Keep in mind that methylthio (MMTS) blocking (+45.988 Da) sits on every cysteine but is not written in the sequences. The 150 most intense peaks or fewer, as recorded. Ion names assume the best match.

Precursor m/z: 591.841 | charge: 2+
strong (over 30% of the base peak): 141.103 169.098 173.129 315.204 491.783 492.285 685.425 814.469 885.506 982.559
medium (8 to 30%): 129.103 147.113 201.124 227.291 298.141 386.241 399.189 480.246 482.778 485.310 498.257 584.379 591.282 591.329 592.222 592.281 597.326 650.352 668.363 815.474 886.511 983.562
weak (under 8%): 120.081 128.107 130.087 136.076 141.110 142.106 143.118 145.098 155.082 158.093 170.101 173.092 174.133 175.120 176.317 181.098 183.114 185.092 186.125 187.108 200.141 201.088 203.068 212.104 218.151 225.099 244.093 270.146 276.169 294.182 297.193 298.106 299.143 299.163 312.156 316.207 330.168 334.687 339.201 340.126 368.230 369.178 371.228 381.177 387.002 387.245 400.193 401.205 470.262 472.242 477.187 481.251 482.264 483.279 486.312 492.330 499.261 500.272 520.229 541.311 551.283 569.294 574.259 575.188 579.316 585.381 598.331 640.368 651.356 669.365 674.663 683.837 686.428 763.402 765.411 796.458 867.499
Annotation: y1 at 147.113, y2 at 218.151, y3 at 315.204, y4 at 386.241, y5 at 485.310, y6 at 584.379, y7 at 685.425, y8 at 814.469, y9 at 885.506, y10 at 982.559, y10^2 at 491.783, b2 at 201.124, b5 at 498.257, y1-H2O at 129.103, y1-NH3 at 130.087, y2-H2O at 200.141, y3-H2O at 297.193, y4-H2O at 368.230, y8-H2O at 796.458, y9-H2O at 867.499, y10-H2O^2 at 482.778, b2-H2O at 183.114, b5-H2O at 480.246, a2 at 173.129, a5 at 470.262, internal PA-CO at 141.103, internal PA at 169.098, internal AE-CO at 173.092, internal AE at 201.088, internal PAE at 298.141, internal ETV-H2O at 312.156, internal ETV at 330.168, internal VAPA at 339.201, internal TVVA at 371.228, internal PAET at 399.189, internal AETV at 401.205, internal PAETVV at 597.326, internal PA-CO 13C at 142.106, internal PA 13C at 170.101, a2 13C at 174.133, internal PAE 13C at 299.143, y3 13C at 316.207, y4 13C at 387.245, internal PAET 13C at 400.193, b5-H2O 13C at 481.251, y10-H2O^2 13C at 483.279, y5 13C at 486.312, y10^2 13C at 492.285, b5 13C at 499.261, y6 13C at 585.381, internal PAETVV 13C at 598.331, y7 13C at 686.428, y8 13C at 815.474, y9 13C at 886.511, y10 13C at 983.562
Peptide: TVPAETVVAPAK (99%)
Molecular formula: C53H91N13O17 | Intensity explained: 81% | Bond coverage: 10 of 11

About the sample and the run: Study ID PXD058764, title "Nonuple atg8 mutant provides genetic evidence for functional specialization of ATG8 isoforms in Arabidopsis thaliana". Taxonomy: Arabidopsis thaliana. Digested with trypsin. For these measurements the instrument was Orbitrap Exploris 480 and fragmentation was done by HCD.